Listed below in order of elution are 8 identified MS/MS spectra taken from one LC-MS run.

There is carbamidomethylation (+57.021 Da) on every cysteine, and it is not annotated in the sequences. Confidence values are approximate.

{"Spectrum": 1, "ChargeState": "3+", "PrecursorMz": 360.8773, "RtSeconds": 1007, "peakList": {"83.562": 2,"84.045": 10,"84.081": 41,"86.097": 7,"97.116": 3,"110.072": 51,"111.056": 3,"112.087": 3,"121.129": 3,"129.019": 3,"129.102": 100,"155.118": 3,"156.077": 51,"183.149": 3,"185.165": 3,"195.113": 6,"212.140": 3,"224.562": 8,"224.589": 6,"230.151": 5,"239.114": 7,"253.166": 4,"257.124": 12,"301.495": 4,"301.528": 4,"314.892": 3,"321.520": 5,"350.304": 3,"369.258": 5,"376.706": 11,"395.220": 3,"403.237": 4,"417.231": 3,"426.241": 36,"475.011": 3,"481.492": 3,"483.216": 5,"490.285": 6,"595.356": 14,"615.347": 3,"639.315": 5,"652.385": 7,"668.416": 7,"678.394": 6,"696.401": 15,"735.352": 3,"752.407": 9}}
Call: TKVLRPETH, probability 0.99
Modified residues: none
Bonds covered: 7 of 8
Stretches of unproven order: P6-E7
Ions assigned:
mz,ion
156.077,y1+
257.124,y2+
483.216,y4+
639.315,y5+
752.407,y6+
376.706,y6++
426.241,y7++
490.285,y8++
230.151,b2+
239.114,y2-H2O+
417.231,y7-H2O++
212.140,b2-H2O+
369.258,int. VLR
84.045,imm. E-H2O
84.081,imm. K-NH3
86.097,imm. L/I
110.072,imm. H
112.087,imm. R-NH3

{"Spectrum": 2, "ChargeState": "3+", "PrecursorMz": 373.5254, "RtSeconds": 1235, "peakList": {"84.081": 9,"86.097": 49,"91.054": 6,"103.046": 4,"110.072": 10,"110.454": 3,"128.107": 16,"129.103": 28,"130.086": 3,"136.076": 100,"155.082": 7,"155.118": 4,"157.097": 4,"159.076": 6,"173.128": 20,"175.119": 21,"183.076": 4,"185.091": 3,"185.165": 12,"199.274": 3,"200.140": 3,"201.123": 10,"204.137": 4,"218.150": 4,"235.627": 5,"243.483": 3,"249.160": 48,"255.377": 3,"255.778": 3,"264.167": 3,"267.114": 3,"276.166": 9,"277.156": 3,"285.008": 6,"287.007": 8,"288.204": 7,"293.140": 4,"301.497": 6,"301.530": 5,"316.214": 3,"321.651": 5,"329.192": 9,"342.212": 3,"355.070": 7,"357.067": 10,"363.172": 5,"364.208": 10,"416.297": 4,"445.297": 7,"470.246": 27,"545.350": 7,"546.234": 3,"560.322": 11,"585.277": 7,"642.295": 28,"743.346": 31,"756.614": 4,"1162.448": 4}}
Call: YIVTGDGHTR, probability 0.99
Modified residues: none
Bonds covered: 7 of 9
Stretches of unproven order: Y1-I2, G7-H8
Ions assigned:
mz,ion
175.119,y1+
276.166,y2+
470.246,y4+
235.627,y4++
585.277,y5+
293.140,y5++
642.295,y6+
321.651,y6++
743.346,y7+
277.156,b2+
363.172,y7-H2O++
249.160,a2+
159.076,int. TG
173.128,int. VT-CO
201.123,int. VT
86.097,imm. L/I
110.072,imm. H
136.076,imm. Y

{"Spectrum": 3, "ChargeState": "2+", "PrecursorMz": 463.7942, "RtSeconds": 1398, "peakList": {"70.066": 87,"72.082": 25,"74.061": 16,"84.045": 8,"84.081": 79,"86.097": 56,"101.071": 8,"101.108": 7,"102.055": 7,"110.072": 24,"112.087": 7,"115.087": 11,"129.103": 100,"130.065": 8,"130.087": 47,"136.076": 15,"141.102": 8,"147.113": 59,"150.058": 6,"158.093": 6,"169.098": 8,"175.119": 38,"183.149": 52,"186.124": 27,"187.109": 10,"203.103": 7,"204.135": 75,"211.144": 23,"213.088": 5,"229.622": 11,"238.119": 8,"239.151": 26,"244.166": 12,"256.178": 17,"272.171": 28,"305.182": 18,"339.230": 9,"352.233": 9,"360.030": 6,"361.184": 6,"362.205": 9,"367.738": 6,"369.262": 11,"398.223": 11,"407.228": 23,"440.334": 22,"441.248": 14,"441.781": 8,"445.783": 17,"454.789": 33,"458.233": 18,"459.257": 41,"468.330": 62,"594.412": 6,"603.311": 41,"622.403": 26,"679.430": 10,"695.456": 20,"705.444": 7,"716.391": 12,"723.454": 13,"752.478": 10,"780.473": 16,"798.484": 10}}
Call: VRIVPGTGK, probability 0.99
Modified residues: none
Bonds covered: 7 of 8
Stretches of unproven order: V1-R2
Ions assigned:
mz,ion
147.113,y1+
204.135,y2+
305.182,y3+
362.205,y4+
459.257,y5+
256.178,b2+
369.262,b3+
468.330,b4+
622.403,b6+
723.454,b7+
780.473,b8+
129.103,y1-H2O+
130.087,y1-NH3+
186.124,y2-H2O+
187.109,y2-NH3+
441.248,y5-H2O+
239.151,b2-NH3+
352.233,b3-NH3+
705.444,b7-H2O+
440.334,a4+
594.412,a6+
695.456,a7+
752.478,a8+
454.789,parent-H2O++
70.066,imm. P
72.082,imm. V
74.061,imm. T
84.081,imm. K-NH3
86.097,imm. L/I
101.108,imm. K
112.087,imm. R-NH3

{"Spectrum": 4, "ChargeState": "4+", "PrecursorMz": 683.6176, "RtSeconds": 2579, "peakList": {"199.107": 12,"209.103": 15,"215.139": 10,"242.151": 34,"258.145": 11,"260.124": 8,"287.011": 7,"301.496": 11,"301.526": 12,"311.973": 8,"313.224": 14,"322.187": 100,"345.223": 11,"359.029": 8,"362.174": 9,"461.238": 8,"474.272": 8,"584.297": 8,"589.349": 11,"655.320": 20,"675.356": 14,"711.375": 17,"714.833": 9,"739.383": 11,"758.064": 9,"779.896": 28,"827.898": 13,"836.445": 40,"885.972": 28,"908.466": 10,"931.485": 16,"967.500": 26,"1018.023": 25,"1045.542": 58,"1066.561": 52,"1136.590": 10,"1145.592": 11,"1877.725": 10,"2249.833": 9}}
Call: AIGVTGTPTYVIGGERLDGGKSQEGLR, probability 0.90
Modified residues: none
Bonds covered: 11 of 26
Stretches of unproven order: A1-G3, V4-T5, G6-T7, G13-D18, G19-Q23, G25-R27
Ions assigned:
mz,ion
345.223,y3+
474.272,y4+
931.485,y9+
779.896,y15++
836.445,y16++
885.972,y17++
967.500,y18++
1018.023,y19++
1066.561,y20++
711.375,y20+++
1145.592,y22++
242.151,b3+
1136.590,y22-H2O++
199.107,int. TP
258.145,int. GVT
260.124,int. TGT
461.238,int. PTYV

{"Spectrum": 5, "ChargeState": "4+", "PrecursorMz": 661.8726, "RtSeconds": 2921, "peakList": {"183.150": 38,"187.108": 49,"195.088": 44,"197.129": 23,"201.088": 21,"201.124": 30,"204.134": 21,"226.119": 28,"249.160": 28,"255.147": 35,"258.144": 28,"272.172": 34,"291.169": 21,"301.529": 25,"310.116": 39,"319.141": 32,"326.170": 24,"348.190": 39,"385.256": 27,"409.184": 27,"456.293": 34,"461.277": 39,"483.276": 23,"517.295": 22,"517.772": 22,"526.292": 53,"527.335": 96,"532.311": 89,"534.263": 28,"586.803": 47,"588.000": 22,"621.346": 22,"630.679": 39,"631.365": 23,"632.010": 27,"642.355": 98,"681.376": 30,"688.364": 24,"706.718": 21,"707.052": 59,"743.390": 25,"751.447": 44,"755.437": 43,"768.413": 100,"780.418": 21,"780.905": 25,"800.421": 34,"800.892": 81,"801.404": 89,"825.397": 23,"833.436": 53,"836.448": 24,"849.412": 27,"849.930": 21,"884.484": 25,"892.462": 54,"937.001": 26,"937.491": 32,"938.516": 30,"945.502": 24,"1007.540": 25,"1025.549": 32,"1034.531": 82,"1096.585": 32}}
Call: AVRLPVDRRPTGEEIAELDAALPR, probability 0.90
Modified residues: none
Bonds covered: 10 of 23
Stretches of unproven order: A1-D7, R8-E13, I15-A16, P23-R24
Ions assigned:
mz,ion
272.172,y2+
385.256,y3+
456.293,y4+
527.335,y5+
642.355,y6+
755.437,y7+
884.484,y8+
632.010,y17+++
751.447,b7+
483.276,b13+++
526.292,b14+++
630.679,b17+++
706.718,b19+++
255.147,y2-NH3+
780.418,b14-NH3++
937.001,b17-NH3++
Further peaks fit a co-eluting peptide: LRHETGMPIHIAEDPLDSVALGSGK (4+), giving y2+ 204.134, y3+ 291.169, y4+ 348.190, y6+ 532.311, y9+ 833.436

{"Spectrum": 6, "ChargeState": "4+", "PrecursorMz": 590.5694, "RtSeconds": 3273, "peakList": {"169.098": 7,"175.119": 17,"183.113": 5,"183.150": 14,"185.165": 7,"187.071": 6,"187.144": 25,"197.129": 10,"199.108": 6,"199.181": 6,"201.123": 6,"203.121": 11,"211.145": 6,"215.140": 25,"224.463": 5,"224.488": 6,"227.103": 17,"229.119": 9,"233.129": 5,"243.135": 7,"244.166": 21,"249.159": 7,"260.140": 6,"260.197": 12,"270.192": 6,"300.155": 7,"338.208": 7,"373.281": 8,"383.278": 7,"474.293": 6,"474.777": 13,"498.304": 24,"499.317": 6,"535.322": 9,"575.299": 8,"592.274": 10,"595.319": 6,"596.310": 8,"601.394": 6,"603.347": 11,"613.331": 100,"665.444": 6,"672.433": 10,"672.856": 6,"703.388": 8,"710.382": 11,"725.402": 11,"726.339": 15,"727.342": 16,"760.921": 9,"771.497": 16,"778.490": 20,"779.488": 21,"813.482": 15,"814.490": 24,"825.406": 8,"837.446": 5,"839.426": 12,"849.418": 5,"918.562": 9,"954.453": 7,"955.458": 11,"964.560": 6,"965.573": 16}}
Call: RIIDDPEASSNDKFVALDLLK, probability 0.99
Modified residues: none
Bonds covered: 13 of 20
Stretches of unproven order: R1-I2, S9-K13, L17-D18, L20-K21
Ions assigned:
mz,ion
260.197,y2+
373.281,y3+
187.144,y3++
601.394,y5+
672.433,y6+
771.497,y7+
918.562,y8+
725.402,y13++
760.921,y14++
270.192,b2+
383.278,b3+
498.304,b4+
613.331,b5+
710.382,b6+
839.426,b7+
595.319,b5-H2O+
596.310,b5-NH3+
300.155,int. ALD
Further peaks fit a co-eluting peptide: ERPDLDVEPLEVLSR (3+), giving y1+ 175.119, y5+ 603.347, b6+ 726.339, y7+ 813.482, b7+ 825.406, b8+ 954.453

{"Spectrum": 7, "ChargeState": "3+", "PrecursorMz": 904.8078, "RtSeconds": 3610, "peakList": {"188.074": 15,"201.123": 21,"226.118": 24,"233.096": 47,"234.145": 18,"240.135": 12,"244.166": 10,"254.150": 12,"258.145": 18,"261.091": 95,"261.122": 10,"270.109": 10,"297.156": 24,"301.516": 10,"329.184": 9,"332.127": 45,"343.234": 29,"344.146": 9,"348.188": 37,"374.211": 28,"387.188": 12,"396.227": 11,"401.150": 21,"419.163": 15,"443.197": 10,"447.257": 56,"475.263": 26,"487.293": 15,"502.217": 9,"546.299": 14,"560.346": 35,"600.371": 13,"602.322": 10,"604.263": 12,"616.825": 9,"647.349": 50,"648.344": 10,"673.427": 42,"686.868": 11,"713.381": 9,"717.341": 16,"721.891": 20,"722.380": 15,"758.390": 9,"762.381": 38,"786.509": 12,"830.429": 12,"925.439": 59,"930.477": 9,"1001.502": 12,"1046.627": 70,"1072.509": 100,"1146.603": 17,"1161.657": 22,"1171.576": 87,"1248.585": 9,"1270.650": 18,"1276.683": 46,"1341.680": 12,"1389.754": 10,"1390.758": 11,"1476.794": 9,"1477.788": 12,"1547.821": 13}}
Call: ISGIADFKVTNPGAAVVFYDTATAQR, probability 0.99
Modified residues: none
Bonds covered: 13 of 25
Stretches of unproven order: I1-S2, I4-N11, P12-A14, A24-R26
Ions assigned:
mz,ion
374.211,y3+
475.263,y4+
546.299,y5+
647.349,y6+
762.381,y7+
925.439,y8+
1072.509,y9+
1171.576,y10+
1270.650,y11+
1341.680,y12+
201.123,b2+
258.145,b3+
1146.603,b11+
721.891,b15++
240.135,b3-H2O+
713.381,b15-NH3++
226.118,int. PGA
297.156,int. PGAA
329.184,int. SGIA
396.227,int. PGAAV
Further peaks fit a co-eluting peptide: MEASLDDPYILIVNSK (2+), giving y2+ 234.145, b2+ 261.091, b3+ 332.127, y3+ 348.188, b4+ 419.163, y4+ 447.257, y6+ 673.427, y7+ 786.509, y9+ 1046.627, y10+ 1161.657, b11+ 1248.585, y11+ 1276.683, y13+ 1476.794

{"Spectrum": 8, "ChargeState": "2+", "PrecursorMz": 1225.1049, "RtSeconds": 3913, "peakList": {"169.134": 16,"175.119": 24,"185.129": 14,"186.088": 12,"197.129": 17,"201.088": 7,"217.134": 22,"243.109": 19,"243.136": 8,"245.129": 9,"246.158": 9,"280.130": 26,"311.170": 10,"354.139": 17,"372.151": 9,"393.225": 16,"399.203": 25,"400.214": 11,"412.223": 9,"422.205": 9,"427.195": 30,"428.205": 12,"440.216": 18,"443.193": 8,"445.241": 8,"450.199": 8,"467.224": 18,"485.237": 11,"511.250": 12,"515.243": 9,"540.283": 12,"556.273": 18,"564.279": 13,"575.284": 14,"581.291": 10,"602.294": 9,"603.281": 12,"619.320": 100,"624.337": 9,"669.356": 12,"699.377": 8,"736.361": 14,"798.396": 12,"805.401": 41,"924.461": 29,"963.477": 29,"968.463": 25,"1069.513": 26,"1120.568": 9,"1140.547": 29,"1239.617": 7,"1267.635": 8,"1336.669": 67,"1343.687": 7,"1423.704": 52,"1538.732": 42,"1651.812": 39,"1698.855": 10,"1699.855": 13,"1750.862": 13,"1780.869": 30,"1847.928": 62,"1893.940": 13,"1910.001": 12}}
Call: ANGPVYPPSAEVFAALEATPYER, probability 0.90
Modified residues: none
Bonds covered: 10 of 22
Stretches of unproven order: A1-N2, P4-Y6, P8-V12, A14-E17, A18-T19, Y21-E22
Ions assigned:
mz,ion
175.119,y1+
467.224,y3+
564.279,y4+
736.361,y6+
1120.568,y10+
1267.635,y11+
1750.862,y16+
1847.928,y17+
924.461,y17++
186.088,b2+
243.109,b3+
602.294,b6+
450.199,y3-NH3+
422.205,b5-NH3+
581.291,int. PPSAEV

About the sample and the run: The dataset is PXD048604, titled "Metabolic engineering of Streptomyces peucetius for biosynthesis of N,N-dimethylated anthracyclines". Organism(s): Streptomyces peucetius subsp. caesius. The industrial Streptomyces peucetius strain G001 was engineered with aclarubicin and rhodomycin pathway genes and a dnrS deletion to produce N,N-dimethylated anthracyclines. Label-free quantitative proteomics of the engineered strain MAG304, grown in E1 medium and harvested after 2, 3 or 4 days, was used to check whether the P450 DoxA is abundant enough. The peptides result from digestion with trypsin. Acquisition: HCD on Q Exactive HF.